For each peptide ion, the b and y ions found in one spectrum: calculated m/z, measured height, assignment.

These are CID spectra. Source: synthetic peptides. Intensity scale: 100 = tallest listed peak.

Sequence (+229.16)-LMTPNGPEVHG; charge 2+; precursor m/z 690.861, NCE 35
653.345: 100 = b10^2+
1168.623: 84 = b9
575.342: 49 = b3
1069.555: 40 = b8
843.460: 22 = b6
786.438: 17 = b5
213.098: 16 = y2
806.379: 13 = y8
595.283: 10 = y6
312.167: 9 = y3
474.295: 9 = b2
343.254: 6 = b1
538.262: 6 = y5
672.395: 6 = b4
1038.467: 6 = y10
907.427: 4 = y9
519.737: 3 = y10^2+
940.512: 2 = b7
709.326: 1 = y7

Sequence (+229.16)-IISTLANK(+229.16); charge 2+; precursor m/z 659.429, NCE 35
975.604: 100 = y7
862.520: 88 = y6
343.254: 71 = b1
561.356: 63 = y3
456.338: 51 = b2
490.319: 40 = y2
757.502: 33 = b5
828.539: 30 = b6
775.488: 27 = y5
644.418: 26 = b4
674.440: 25 = y4
543.370: 24 = b3
376.276: 22 = y1
942.582: 14 = b7

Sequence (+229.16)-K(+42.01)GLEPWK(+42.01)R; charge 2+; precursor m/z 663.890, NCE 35
699.424: 100 = b4
628.357: 98 = y4
927.505: 50 = y7
570.381: 26 = b3
400.276: 23 = b1
457.297: 15 = b2
982.556: 14 = b6
1152.661: 14 = b7
757.399: 10 = y5
796.477: 8 = b5
870.483: 7 = y6
531.304: 3 = y3
576.834: 3 = b7^2+
345.224: 2 = y2

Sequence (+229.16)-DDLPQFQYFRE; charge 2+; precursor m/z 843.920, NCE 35
460.224: 100 = b2
1227.616: 86 = y9
1114.532: 67 = y8
770.393: 35 = b10^2+
573.308: 34 = b3
798.419: 21 = b5
1342.643: 18 = y10
345.197: 17 = b1
1073.547: 17 = b7
945.488: 9 = b6
889.420: 8 = y6
1236.610: 8 = b8
614.293: 7 = y4
742.352: 6 = y5
1017.479: 4 = y7
1383.678: 4 = b9
451.230: 2 = y3
670.361: 2 = b4
304.162: 1 = y2

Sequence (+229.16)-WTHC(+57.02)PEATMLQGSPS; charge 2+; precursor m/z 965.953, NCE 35
864.905: 100 = b13^2+
792.879: 91 = b11^2+
821.389: 48 = b12^2+
728.849: 44 = b10^2+
672.307: 31 = b9^2+
814.387: 24 = b4
1456.691: 17 = b10
1111.519: 15 = b7
1343.607: 13 = b9
654.356: 12 = b3
606.787: 9 = b8^2+
1040.482: 8 = b6
1212.567: 8 = b8
556.263: 7 = b7^2+
1117.519: 7 = y11
475.215: 4 = y5
517.297: 4 = b2
588.299: 4 = y6
891.424: 4 = y9
913.432: 4 = b14^2+
416.250: 3 = b1
719.339: 3 = y7
820.387: 3 = y8
911.440: 3 = b5
1277.550: 3 = y12
1584.750: 3 = b11
1728.804: 3 = b13
1414.609: 1 = y13